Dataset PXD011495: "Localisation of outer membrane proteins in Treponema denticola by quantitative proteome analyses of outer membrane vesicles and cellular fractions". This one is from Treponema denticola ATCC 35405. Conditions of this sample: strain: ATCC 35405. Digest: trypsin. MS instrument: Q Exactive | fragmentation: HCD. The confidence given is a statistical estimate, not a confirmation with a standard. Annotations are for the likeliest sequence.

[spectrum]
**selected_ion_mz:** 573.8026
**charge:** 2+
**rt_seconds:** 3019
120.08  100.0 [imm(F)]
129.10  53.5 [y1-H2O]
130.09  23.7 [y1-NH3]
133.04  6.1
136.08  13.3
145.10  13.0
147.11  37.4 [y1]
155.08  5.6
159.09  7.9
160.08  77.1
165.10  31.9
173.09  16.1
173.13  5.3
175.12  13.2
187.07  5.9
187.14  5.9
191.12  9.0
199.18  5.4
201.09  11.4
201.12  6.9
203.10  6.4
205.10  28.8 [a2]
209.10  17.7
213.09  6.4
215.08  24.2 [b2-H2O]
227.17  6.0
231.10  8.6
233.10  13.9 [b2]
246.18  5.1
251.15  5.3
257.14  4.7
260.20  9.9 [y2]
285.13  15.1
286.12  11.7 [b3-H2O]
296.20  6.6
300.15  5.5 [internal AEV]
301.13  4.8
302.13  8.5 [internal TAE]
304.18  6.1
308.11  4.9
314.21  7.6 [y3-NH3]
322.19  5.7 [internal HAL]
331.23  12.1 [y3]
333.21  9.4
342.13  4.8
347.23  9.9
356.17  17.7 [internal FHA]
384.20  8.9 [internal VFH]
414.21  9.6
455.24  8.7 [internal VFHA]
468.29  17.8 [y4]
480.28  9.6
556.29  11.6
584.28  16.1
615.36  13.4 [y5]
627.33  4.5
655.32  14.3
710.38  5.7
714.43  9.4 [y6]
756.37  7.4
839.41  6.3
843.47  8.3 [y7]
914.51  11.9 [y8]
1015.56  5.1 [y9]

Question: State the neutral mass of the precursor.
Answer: 1145.591 Da, i.e. (m/z − 1.00728) × 2.

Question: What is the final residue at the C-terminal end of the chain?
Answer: Lysine, written K.

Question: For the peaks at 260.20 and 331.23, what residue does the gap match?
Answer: They sit 71.03 apart, and that matches alanine (A) (residue mass 71.04).

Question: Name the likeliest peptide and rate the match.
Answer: MTAEVFHALK
Estimated confidence: 99%
Other contenders: -

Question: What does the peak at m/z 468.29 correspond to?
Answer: Ion: y4. m/z: 468.29. Corresponds to the last 4 residues (HALK), charge 1+.

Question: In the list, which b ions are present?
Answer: b2.

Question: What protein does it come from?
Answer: Enolase (eno, Q73P50), residues 181 to 190.

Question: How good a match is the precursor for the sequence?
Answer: Computed m/z 573.8024, giving +0.3 ppm error.